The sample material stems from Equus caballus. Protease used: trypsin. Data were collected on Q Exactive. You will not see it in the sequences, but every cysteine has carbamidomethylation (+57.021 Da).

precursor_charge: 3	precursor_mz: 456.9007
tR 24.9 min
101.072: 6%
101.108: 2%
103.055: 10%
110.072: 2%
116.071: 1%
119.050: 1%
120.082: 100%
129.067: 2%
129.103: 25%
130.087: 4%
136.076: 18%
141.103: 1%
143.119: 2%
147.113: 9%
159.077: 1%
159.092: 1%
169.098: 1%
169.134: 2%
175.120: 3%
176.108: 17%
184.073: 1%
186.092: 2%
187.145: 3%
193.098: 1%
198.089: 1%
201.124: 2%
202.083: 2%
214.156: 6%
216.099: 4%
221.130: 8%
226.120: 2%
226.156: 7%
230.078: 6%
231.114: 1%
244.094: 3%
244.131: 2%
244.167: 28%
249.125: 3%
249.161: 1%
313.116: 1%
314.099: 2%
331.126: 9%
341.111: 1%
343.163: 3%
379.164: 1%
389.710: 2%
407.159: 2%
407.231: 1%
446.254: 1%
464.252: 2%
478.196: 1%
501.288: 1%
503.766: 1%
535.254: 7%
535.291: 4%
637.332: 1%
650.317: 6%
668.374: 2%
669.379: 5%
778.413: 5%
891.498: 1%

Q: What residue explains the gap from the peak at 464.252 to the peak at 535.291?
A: Observed difference: 71.039. Matching residue: alanine (A). Residue mass: 71.037.

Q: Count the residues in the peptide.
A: It has 12 residues.

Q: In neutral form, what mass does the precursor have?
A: 1367.680 Da = 3 × (m/z − 1.00728).

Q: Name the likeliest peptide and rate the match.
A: FTNDIKDAGYPK
Estimated confidence: high

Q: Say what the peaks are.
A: internal-AG-28 = 101.072, Imm-K = 101.108, Imm-F = 120.082, internal-AG = 129.067, y1-18 = 129.103, y1-17 = 130.087, Imm-Y = 136.076, y1 = 147.113, internal-TN-18 = 198.089, internal-ND-28 = 202.083, internal-TN = 216.099, a2 = 221.130, y2-18 = 226.156, internal-ND = 230.078, b2-18 = 231.114, internal-DAG = 244.094, internal-KD = 244.131, y2 = 244.167, b2 = 249.125, internal-TND-18 = 313.116, internal-TND = 331.126, internal-NDI = 343.163, y7^2 = 389.710, internal-DAGY = 407.159, y3 = 407.231, y8^2 = 446.254, y4 = 464.252, b4 = 478.196, y9^2 = 503.766, y5 = 535.291, y6 = 650.317, y7 = 778.413, y8 = 891.498